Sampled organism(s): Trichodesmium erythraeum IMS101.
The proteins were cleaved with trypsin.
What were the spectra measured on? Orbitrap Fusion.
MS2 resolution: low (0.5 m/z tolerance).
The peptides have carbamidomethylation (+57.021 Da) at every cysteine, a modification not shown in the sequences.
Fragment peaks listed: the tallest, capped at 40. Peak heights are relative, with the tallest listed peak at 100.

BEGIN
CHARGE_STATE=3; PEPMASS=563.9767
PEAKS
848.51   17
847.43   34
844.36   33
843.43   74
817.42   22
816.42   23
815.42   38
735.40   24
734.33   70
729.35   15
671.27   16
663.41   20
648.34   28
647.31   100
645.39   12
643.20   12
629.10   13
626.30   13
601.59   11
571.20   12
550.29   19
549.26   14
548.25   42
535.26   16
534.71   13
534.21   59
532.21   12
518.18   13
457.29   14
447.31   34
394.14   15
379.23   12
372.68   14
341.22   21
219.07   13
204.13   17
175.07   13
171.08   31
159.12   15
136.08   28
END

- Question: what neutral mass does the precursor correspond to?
  (m/z − 1.00728) × 3 = 1688.908 Da.

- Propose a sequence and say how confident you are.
  DRFDIPVISVTGSVGK
Confidence: very strong, 99%
Alternatives: nothing close

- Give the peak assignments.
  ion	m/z
y2	204.13
y5	447.31
y6	548.25
y8	734.33
y9	847.43
b4	534.21
b6++	372.68
b7	843.43
a7	815.42
y7 or b5	647.31
y6 M+1	549.26
y8 M+1	735.40
b7 M+1	844.36
y9 M+1	848.51

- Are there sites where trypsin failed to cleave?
  The missed-cleavage count is 1, with no cut after R2.

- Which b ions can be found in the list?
  b4, b6 and b7.